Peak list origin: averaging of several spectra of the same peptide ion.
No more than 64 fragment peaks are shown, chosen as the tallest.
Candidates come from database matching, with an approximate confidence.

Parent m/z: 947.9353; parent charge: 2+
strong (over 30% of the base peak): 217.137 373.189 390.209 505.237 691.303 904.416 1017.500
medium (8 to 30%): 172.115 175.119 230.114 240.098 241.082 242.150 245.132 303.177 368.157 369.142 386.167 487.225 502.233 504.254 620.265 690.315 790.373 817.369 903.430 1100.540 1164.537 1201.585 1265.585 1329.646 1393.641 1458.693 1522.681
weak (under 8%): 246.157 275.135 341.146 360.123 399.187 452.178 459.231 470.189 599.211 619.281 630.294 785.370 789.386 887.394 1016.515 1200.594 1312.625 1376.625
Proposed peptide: MIQEQTM(ox)LNVADN(deam)SGAR
P(correct): 95%
Other candidates: none
Molecular formula: C75H127N23O30S2
Calculated monoisotopic mass: 1893.8561 Da
Share of listed intensity explained: 82%
From protein: Large ribosomal subunit protein uL14 (rplN, P0ADY3)
Order taken from the database: M1-I2
Explained peaks: 175.119 (y1); 246.157 (y2); 303.177 (y3); 390.209 (y4); 505.237 (y5); 620.265 (y6); 691.303 (y7); 790.373 (y8); 904.416 (y9); 1017.500 (y10); 1164.537 (y11); 1265.585 (y12); 1393.641 (y13); 1522.681 (y14); 245.132 (b2); 373.189 (b3); 502.233 (b4); 630.294 (b5); 487.225 (y5-H2O); 887.394 (y9-NH3); 1100.540 (y11-CH4SO); 1201.585 (y12-CH4SO); 1329.646 (y13-CH4SO); 1376.625 (y13-NH3); 1458.693 (y14-CH4SO); 817.369 (y15-NH3(2+)); 217.137 (a2); 230.114 (internal QT); 242.150 (internal IQ); 368.157 (internal QEQ-H2O); 386.167 (internal QEQ)

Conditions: Biological source: Escherichia coli. Fragmented using HCD.